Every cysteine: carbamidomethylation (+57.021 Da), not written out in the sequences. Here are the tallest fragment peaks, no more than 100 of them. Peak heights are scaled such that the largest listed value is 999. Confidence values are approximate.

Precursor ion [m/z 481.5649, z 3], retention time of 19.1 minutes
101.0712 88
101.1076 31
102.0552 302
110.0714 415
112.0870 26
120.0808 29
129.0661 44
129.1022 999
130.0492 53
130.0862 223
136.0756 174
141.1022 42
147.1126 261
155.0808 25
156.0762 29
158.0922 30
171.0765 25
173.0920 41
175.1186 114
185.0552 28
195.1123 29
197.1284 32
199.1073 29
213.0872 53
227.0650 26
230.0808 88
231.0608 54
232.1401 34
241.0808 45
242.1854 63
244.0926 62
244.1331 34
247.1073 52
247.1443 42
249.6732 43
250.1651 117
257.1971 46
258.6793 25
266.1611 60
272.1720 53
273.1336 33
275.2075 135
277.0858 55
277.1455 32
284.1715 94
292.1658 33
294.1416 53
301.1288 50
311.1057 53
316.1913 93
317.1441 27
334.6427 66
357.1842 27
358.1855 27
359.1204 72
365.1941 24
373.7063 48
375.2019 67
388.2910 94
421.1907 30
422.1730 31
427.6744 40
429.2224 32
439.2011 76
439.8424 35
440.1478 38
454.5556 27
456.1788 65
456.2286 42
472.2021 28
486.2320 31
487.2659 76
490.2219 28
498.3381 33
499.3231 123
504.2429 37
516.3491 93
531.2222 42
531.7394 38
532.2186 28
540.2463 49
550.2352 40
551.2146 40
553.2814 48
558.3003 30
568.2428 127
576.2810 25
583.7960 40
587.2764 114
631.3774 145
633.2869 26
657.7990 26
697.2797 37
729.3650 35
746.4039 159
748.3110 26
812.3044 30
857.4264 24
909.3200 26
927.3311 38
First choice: KYM[+15.9949]EEN[+0.9840]DQLKK (confidence 0.99)
Mods: oxidation on M3 and deamidation on N6
Calculated monoisotopic mass: 1441.6759 Da
Matched intensity: 58%
Protein match: B-cell receptor-associated protein 31 (BCAP31, P51572)
Protein's organism: Homo sapiens
Residues whose order the peaks leave open: none
Fragment ions:
- immonium Q, 101.0712
- a1, 101.1076
- immonium E, 102.0552
- y1-H2O, 129.1022
- y1-NH3, 130.0862
- immonium Y, 136.0756
- y1, 147.1126
- y4-NH3^2, 250.1651
- y2-H2O, 257.1971
- y4^2, 258.6793
- y2, 275.2075
- b2, 292.1658
- y5^2, 316.1913
- N[+0.9840]DQ internal, 359.1204
- y6-NH3^2, 365.1941
- y6^2, 373.7063
- b3-CH4SO, 375.2019
- y3, 388.2910
- b3-H2O, 421.1907
- b3-NH3, 422.1730
- y7-H2O^2, 429.2224
- b3, 439.2011
- YM[+15.9949]E internal, 440.1478
- N[+0.9840]DQL internal, 472.2021
- y4-H2O, 498.3381
- y4-NH3, 499.3231
- b4-CH4SO, 504.2429
- y4, 516.3491
- a4, 540.2463
- b4-H2O, 550.2352
- b4-NH3, 551.2146
- b4, 568.2428
- y5, 631.3774
- b5-CH4SO, 633.2869
- y10^2, 657.7990
- b5, 697.2797
- y6, 746.4039
- b6-CH4SO, 748.3110
- b6, 812.3044
- y7-H2O, 857.4264
- b7-H2O, 909.3200
- b7, 927.3311

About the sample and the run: The sample comes from Homo sapiens. Recorded for this sample: strain: VCaP; material: prostate cancer cell line. For digestion, trypsin was used. Instrument: Q Exactive Plus; fragmentation: HCD.